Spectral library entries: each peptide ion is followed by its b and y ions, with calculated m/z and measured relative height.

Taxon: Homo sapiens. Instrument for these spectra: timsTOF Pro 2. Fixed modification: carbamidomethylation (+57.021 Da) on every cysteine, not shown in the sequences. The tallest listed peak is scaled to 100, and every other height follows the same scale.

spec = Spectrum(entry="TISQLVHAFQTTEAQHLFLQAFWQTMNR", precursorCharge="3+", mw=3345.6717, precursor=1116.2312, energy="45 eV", MZ=[543.314,642.382,779.441,835.388,953.495,1053.493,1083.571,1183.119,1441.704,1586.787], intensity=[58,47,57,52,100,40,49,8,43,49], assignment=["b5","b6","b7","y6","b17²⁺","y8","b19²⁺","b21²⁺","y11","b27²⁺"])

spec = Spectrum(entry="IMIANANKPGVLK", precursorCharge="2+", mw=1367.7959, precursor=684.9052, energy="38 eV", MZ=[358.216,416.287,513.340,755.477,1011.595,1124.679], intensity=[95,100,42,35,47,42], assignment=["b3","y4","y5","y7","y10","y11"])

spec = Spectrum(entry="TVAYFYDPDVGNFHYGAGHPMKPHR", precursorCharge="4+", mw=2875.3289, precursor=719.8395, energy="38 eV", MZ=[272.160,409.231,480.253,745.356,765.419,853.410,902.944,959.499,960.458,1008.984,1030.536,1066.498,1087.558,1221.563,1250.621], intensity=[89,75,100,93,37,92,54,41,74,75,21,53,49,77,54], assignment=["b3","y3","y8²⁺","b6","y6","y15²⁺","y16²⁺","y8","y17²⁺","y18²⁺","y9","y19²⁺","y10","y21²⁺","y11"])

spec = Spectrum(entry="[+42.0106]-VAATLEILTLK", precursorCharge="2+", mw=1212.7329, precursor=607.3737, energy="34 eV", MZ=[260.197,361.245,474.329,498.292,587.413,627.335,740.419,829.539], intensity=[33,100,34,31,56,56,57,52], assignment=["y2","y3","y4","b5","y5","b6","b7","y7"])

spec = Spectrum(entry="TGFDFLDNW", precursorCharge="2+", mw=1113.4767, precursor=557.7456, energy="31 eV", MZ=[421.172,434.167,568.240,681.324,796.351,809.346,910.394], intensity=[100,58,61,61,59,36,65], assignment=["b4","y3","b5","b6","b7","y6","b8"])

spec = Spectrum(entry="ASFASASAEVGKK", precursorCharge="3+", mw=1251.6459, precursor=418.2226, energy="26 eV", MZ=[431.298,560.340,631.377,718.409,789.446,876.479,947.516], intensity=[100,10,76,74,50,75,67], assignment=["y4","y5","y6","y7","y8","y9","y10"])

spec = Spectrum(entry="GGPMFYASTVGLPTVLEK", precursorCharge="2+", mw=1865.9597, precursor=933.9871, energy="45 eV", MZ=[212.103,389.239,488.308,490.212,589.356,653.275,686.408,724.312,799.492,811.344,856.514,912.392,955.582,1011.460,1056.630,1068.482,1143.662,1181.566,1214.699,1278.619,1377.762,1524.831,1655.871], intensity=[16,39,21,20,9,18,100,20,42,13,64,19,31,16,32,23,19,24,23,10,14,9,9], assignment=["b3","y3","y4","b5","y5","b6","y6","b7","y7","b8","y8","b9","y9","b10","y10","b11","y11","b12","y12","b13","y13","y14","y15"])

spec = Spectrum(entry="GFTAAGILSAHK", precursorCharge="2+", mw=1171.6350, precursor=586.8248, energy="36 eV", MZ=[284.172,306.145,355.209,442.241,448.219,505.241,555.325,618.325,668.409,725.430,796.468,818.441,867.505,968.552,1026.537], intensity=[23,22,53,14,5,29,55,17,69,14,100,24,67,61,27], assignment=["y2","b3","y3","y4","b5","b6","y5","b7","y6","y7","y8","b9","y9","y10","b11"])

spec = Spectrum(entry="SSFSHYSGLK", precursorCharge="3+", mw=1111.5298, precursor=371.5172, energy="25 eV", MZ=[317.218,322.140,352.690,396.206,404.250,427.177,469.740,513.256,567.314,704.373,709.294,791.405,796.326,853.348,938.473], intensity=[51,13,32,48,46,15,38,20,85,50,9,100,16,26,20], assignment=["y3","b3","y6²⁺","y7²⁺","y4","b8²⁺","y8²⁺","y9²⁺","y5","y6","b6","y7","b7","b8","y8"])

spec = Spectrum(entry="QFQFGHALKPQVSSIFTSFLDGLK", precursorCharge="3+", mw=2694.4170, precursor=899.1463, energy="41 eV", MZ=[276.134,317.218,373.174,404.193,432.245,514.277,545.329,551.261,577.809,608.283,641.838,691.372,692.398,734.888,745.342,778.404,779.430,816.379,819.940,834.946,880.477,908.481,929.463,940.530,959.005,976.049,1027.546,1044.578,1057.558,1073.089,1140.630,1146.623,1190.110,1210.652,1227.662,1275.163,1314.694], intensity=[44,57,77,47,32,100,46,36,38,28,49,44,45,61,65,64,33,43,54,27,42,54,57,32,52,48,37,36,42,5,10,25,25,23,28,40,20], assignment=["b2","y3","b6²⁺","b3","y4","y9²⁺","y5","b4","b10²⁺","b5","b11²⁺","b12²⁺","y6","b13²⁺","b6","b14²⁺","y7","b7","y15²⁺","b15²⁺","y8","b16²⁺","b8","y17²⁺","b17²⁺","y18²⁺","y9","y19²⁺","b9","y20²⁺","y10","y21²⁺","b21²⁺","y22²⁺","y11","b23²⁺","y12"])